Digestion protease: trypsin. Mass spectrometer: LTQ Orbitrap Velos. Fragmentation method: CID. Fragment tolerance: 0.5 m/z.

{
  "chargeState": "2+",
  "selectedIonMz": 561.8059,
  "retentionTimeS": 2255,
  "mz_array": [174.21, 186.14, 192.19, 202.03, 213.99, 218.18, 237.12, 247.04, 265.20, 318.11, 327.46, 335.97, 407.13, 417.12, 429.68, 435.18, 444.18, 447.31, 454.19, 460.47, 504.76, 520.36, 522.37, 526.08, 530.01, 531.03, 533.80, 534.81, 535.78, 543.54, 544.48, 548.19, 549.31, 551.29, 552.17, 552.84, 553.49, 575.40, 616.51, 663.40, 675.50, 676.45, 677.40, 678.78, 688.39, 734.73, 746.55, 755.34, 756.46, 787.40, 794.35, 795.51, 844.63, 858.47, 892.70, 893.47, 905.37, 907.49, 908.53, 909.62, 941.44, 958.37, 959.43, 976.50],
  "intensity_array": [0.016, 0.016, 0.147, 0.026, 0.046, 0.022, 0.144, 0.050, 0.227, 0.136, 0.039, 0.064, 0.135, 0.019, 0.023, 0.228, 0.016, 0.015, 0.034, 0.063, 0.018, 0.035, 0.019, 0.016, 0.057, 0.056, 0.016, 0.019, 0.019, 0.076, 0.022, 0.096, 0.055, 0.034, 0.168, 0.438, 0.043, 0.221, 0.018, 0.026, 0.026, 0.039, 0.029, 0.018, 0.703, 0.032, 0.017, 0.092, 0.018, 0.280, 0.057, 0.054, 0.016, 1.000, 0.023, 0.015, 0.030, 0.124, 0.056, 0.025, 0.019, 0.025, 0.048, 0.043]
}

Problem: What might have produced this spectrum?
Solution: {"YTAVIDELAK": 0.99}

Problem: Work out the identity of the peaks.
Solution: 218.18 = y2 | 237.12 = a2 | 247.04 = b2-18 | 265.20 = b2 | 318.11 = b3-18 | 407.13 = a4 | 429.68 = y8^2 | 435.18 = b4 | 520.36 = a5 | 548.19 = b5 | 552.84 = precursor-18^2 | 575.40 = y5 | 663.40 = b6 | 688.39 = y6 | 787.40 = y7 | 858.47 = y8 | 905.37 = b8 | 958.37 = b9-18 | 976.50 = b9

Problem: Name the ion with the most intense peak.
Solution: The peak at m/z 858.47 belongs to y8, i.e. the last 8 residues (AVIDELAK), charge 1+.

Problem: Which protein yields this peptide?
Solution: 1,3-beta-glucanosyltransferase (HYQ45_008101, A0A8I2ZMX8), residues 138 to 147 (shared; other genes: 1).

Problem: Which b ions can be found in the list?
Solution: b2, b4, b5, b6, b8 and b9.